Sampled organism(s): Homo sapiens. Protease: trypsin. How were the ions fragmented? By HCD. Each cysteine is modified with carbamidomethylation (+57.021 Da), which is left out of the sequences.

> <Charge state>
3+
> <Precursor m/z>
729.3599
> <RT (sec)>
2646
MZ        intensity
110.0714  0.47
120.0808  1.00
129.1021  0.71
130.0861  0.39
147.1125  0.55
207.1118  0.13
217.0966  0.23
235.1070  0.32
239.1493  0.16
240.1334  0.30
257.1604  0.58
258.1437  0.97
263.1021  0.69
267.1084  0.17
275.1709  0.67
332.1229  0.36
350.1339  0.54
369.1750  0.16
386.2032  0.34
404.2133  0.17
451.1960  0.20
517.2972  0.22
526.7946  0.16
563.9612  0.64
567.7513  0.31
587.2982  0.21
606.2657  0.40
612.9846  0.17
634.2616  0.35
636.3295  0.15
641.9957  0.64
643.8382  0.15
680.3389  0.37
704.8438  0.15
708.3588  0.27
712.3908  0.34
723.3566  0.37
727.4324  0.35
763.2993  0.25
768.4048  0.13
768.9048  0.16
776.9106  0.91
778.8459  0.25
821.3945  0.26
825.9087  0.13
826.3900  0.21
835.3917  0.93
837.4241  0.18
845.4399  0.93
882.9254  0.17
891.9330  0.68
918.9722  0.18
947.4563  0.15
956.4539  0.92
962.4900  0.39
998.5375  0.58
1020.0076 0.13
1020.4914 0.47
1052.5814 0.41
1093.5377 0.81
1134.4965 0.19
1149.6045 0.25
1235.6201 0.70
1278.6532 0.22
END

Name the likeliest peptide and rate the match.
1. FDSFHENTRPPMPILEQK	99%

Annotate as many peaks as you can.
{"y1 +K": 147.11, "y2 +Q": 275.17, "y3 +E": 404.21, "y4 +L": 517.30, "y6 +PI": 727.43, "y9 +PPM": 1052.58, "y9^2": 526.79, "y12^2 +NTR": 712.39, "y13^2 +E": 776.91, "y14^2 +H": 845.44, "y15^2 +F": 918.97, "y15^3": 612.98, "y16^2 +S": 962.49, "y16^3": 642.00, "y17^2 +D": 1020.01, "y17^3": 680.34, "b2 +FD": 263.10, "b3 +S": 350.13, "b5 +FH": 634.26, "b6 +E": 763.30, "b9 +NTR": 1134.50, "b9^2": 567.75, "b13^2": 778.85, "b14^2 +I": 835.39, "b15^2 +L": 891.93, "b16^2 +E": 956.45, "b17^2 +Q": 1020.49, "y1-H2O": 129.10, "y1-NH3": 130.09, "y2-H2O": 257.16, "y2-NH3": 258.14, "y3-H2O": 386.20, "b3-H2O": 332.12, "b14-H2O^2": 826.39, "b15-H2O^2": 882.93, "b16-H2O^2": 947.46, "a2": 235.11, "a5": 606.27, "prec-H2O^3": 723.36, "prec^2": 1093.54, "int HE": 267.11, "Imm-H": 110.07, "Imm-F": 120.08}